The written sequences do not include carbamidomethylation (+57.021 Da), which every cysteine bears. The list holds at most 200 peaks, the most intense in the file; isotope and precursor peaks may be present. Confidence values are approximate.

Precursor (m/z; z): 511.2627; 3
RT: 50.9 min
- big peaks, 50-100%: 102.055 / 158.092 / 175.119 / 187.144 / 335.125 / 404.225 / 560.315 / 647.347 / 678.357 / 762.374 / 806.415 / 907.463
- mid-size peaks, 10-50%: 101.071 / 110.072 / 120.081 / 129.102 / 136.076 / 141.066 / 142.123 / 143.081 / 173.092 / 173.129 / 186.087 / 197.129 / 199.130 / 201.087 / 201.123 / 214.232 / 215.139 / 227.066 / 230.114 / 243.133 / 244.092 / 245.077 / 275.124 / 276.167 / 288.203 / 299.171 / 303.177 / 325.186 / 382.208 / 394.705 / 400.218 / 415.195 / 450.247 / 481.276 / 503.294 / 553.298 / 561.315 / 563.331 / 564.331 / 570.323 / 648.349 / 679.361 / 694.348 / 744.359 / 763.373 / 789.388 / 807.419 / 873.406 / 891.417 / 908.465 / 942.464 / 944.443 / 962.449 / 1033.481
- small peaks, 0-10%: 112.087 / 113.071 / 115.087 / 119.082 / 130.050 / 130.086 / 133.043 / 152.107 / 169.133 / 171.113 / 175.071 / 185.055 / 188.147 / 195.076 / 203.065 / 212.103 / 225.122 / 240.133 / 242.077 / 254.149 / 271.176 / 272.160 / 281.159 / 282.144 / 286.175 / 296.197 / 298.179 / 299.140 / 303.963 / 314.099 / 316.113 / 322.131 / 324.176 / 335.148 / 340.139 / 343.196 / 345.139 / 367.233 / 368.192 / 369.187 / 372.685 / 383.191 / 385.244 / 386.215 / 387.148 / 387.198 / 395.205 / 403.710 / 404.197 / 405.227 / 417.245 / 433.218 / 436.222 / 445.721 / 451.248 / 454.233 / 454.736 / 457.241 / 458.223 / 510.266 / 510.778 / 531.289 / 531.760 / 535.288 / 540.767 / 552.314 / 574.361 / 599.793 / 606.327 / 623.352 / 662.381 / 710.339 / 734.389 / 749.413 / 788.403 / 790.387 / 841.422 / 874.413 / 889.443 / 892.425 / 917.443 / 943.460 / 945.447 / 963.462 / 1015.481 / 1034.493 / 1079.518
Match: NALTVAAEDSGVQTR
Match confidence: confident
Alternative assignments: none found
PTMs: none
Chemical formula: C62H106N20O25
Monoisotopic mass: 1530.7638 Da
Precursor error: +1.6 ppm
Bonds covered: 13 of 14
Organism: Mus musculus
Assignments: 101.071 = immonium Q, 102.055 = immonium E, 112.087 = immonium R-NH3, 158.092 = a2, 175.119 = y1, 186.087 = b2, 254.149 = internal-TVA-H2O, 271.176 = a3, 272.160 = internal-TVA, 276.167 = y2, 281.159 = b3-H2O, 282.144 = b3-NH3, 286.175 = internal-ALT, 299.171 = b3, 316.113 = internal-AED, 324.176 = y6++, 372.685 = y7-H2O++, 382.208 = b4-H2O, 383.191 = b4-NH3, 385.244 = internal-ALTV, 386.215 = y3-H2O, 387.148 = internal-AAED, 387.198 = y3-NH3, 400.218 = b4, 404.225 = y3, 405.227 = y3 iso1, 481.276 = b5-H2O, 503.294 = y4, 552.314 = b6-H2O, 553.298 = b6-NH3, 560.315 = y5, 561.315 = y5 iso1, 570.323 = b6, 623.352 = b7-H2O, 647.347 = y6, 648.349 = y6 iso1, 744.359 = y7-H2O, 762.374 = y7, 763.373 = y7 iso1, 873.406 = y8-H2O, 874.413 = y8-H2O iso1, 891.417 = y8, 892.425 = y8 iso1, 944.443 = y9-H2O, 945.447 = y9-H2O iso1, 962.449 = y9, 1015.481 = y10-H2O, 1033.481 = y10, 1034.493 = y10 iso1
Probably mixed in: ITQDIFQR, 2+, precursor 510.78. Ions: 215.139 = b2, 303.177 = y2, 343.196 = b3, 450.247 = y3, 458.223 = b4, 563.331 = y4, 678.357 = y5, 806.415 = y6, 907.463 = y7

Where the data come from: The sample is from Mus musculus. Conditions of this sample: strain: mHippoE-2; material: hippocampal cell line lysate; extract: RNA pulldown, streptavidin-agarose, biotin elution. Digestion protease: trypsin. Acquisition instrument: Q Exactive HF.